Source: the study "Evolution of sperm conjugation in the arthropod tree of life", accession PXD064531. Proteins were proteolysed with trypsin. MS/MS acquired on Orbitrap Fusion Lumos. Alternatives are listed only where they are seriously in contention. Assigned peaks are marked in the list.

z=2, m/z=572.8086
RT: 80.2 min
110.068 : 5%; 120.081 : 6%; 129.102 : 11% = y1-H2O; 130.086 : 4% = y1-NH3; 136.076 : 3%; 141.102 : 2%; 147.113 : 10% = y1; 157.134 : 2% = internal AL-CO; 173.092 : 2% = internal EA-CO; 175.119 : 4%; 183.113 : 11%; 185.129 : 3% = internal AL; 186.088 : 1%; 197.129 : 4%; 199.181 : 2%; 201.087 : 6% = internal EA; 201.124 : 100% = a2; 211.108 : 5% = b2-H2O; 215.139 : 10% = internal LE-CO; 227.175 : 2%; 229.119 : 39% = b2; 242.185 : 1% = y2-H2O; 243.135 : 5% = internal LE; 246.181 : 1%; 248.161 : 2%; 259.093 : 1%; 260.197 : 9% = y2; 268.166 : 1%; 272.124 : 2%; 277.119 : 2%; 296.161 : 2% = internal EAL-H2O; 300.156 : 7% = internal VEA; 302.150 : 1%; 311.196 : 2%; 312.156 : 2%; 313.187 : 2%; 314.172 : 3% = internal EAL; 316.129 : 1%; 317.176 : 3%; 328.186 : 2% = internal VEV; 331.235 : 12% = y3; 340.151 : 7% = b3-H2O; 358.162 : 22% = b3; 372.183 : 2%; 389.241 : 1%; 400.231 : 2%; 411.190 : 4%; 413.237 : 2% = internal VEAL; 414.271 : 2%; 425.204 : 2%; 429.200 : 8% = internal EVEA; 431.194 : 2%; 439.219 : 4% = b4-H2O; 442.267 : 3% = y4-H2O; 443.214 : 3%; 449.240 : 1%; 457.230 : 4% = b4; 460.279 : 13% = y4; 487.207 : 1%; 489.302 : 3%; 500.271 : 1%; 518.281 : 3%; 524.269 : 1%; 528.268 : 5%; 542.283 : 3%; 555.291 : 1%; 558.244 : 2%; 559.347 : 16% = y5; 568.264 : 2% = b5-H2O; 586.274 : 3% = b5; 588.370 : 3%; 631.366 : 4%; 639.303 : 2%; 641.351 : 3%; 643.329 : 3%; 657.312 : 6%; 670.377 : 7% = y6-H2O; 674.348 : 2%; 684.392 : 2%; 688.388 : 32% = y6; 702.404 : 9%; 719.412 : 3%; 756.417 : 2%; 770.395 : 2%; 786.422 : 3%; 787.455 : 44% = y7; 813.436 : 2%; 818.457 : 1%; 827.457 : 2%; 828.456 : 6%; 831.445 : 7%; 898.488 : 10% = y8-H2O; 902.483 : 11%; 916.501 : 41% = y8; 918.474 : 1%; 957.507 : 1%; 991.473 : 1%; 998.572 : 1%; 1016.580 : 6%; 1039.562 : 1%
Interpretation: DLEVEVEALK 99%
Modified residues: none | Calculated mass: 1143.6023 Da | Precursor mass error: +0.3 ppm | Bonds covered: 8 of 9 | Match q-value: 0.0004 | Neutral mass: 1143.603 Da